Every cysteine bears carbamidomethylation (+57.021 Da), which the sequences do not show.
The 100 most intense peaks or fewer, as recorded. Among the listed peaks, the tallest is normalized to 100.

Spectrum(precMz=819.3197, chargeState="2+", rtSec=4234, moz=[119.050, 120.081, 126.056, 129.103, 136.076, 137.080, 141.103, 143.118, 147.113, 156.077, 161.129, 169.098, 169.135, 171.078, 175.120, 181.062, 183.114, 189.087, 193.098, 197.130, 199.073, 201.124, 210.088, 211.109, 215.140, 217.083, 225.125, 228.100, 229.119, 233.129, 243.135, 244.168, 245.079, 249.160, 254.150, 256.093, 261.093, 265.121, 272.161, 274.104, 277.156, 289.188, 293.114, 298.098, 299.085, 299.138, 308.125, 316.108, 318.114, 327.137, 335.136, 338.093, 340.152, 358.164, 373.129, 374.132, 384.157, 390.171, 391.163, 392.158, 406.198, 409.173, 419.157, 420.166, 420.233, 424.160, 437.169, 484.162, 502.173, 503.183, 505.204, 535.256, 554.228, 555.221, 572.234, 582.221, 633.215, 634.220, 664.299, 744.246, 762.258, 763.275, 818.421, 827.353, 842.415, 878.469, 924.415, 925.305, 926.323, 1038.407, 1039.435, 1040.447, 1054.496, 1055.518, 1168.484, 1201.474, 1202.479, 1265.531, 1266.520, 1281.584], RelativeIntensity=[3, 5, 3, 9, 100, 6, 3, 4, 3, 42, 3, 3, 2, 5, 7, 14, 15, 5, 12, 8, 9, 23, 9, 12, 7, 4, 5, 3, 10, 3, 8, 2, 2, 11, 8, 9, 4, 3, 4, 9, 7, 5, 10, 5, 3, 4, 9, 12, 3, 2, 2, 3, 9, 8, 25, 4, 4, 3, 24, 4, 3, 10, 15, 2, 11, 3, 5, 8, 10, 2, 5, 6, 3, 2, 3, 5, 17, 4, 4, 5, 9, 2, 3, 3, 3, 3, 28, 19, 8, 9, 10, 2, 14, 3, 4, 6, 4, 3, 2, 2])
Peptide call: ESGYYIYEMEGCH
Estimated confidence: 99%
Formula: C71H96N16O25S2 | Bonds covered: 10 of 12 | Measured neutral mass: 1636.625 Da | Stretches of unproven order: E1-S2, I6-Y7
Interpreted peaks: imm(Y) (136.08), imm(Y) 13C (137.08), y1+ (156.08), a2+ (189.09), b2-H2O+ (199.07), b2+ (217.08), YI-CO internal (249.16), b3-H2O+ (256.09), EM internal (261.09), YE-CO internal (265.12), b3+ (274.10), YI internal (277.16), YE internal (293.11), y2-H2O+ (298.10), YY-CO internal (299.14), SGY internal (308.13), y2+ (316.11), MEG internal (318.11), YY internal (327.14), y3+ (373.13), y3+ 13C (374.13), GYY internal (384.16), IYE internal (406.20), a4+ (409.17), b4-H2O+ (419.16), b4+ (437.17), y4-H2O+ (484.16), y4+ (502.17), b5-H2O+ (582.22), y5+ (633.22), y5+ 13C (634.22), y6-H2O+ (744.25), y6+ (762.26), y8+ (1038.41), y9+ (1201.47), y9+ 13C (1202.48)

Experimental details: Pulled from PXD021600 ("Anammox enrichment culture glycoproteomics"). Species in the dataset: Candidatus Kuenenia stuttgartensis and Candidatus Brocadia sapporoensis. Experimental condition: material: enrichment culture biomass. The enzyme used for digestion was trypsin. Instrument: Q Exactive; fragmentation: HCD.